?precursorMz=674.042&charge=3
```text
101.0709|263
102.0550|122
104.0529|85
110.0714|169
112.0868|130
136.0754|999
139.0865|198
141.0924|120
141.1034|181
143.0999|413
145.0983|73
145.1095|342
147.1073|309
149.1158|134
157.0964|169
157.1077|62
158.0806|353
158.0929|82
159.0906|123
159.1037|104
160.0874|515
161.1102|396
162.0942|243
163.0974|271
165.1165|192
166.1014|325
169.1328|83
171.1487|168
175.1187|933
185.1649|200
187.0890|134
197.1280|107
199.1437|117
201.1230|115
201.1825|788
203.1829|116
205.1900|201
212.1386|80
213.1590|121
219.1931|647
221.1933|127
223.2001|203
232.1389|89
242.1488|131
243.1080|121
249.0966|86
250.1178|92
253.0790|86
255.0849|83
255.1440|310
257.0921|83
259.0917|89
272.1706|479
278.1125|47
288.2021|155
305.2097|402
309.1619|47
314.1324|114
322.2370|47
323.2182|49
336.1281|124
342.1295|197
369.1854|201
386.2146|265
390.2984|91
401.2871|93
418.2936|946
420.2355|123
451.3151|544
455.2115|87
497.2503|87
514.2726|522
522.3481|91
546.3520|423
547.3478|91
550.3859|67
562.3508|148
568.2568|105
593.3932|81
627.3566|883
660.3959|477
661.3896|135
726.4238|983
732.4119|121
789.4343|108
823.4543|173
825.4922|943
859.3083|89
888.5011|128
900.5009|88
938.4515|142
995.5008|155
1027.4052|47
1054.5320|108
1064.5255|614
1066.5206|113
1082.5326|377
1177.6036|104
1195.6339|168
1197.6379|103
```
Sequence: (+304.21)-LQNYDGSIVVIQNPR
P(correct): 99%
Not ruled out: none
Mods: an iTRAQ 8-plex tag on the N-terminus; Calculated monoisotopic mass: 2019.1056 Da; Bond coverage: 13 of 14; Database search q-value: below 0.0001; Precursor neutral mass: 2019.104 Da
Annotation:
imm(Y)	136.0754
y6	726.4238
b1	418.2936
y7	825.4922
y1	175.1187
y5	627.3566
b7-H2O	1064.5255
y4	514.2726
y2	272.1706
b3	660.3959
b2	546.3520
tag ion	305.2097
b7	1082.5326
y2-NH3	255.1440
y3	386.2146
imm(Q)	101.0709
y3-NH3	369.1854
internal IV-CO	185.1649
b4	823.4543
internal VV-CO	171.1487
b8	1195.6339
b6	995.5008
internal IQ	242.1488
imm(R-NH3)	112.0868
internal QN	243.1080
internal IV	213.1590
internal VV	199.1437
internal SI	201.1230
b8-H2O	1177.6036
y11	1197.6379
internal NY-CO	250.1178
a1	390.2984
y4-NH3	497.2503
y1-NH3	158.0929
y1-H2O	157.1077
internal NY	278.1125

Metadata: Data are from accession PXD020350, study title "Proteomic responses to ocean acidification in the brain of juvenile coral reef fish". The sample was sourced from Acanthochromis polyacanthus. The sample: material: whole brain; time: juvenile, 5 weeks old; extract: protein, tryptic peptides, SCX fractionated; mixed channels: control and elevated CO2 (short-term, long-term, inter-generational) for sensitive and tolerant parental phenotypes. The protease used was trypsin. Data were collected on Q Exactive HF.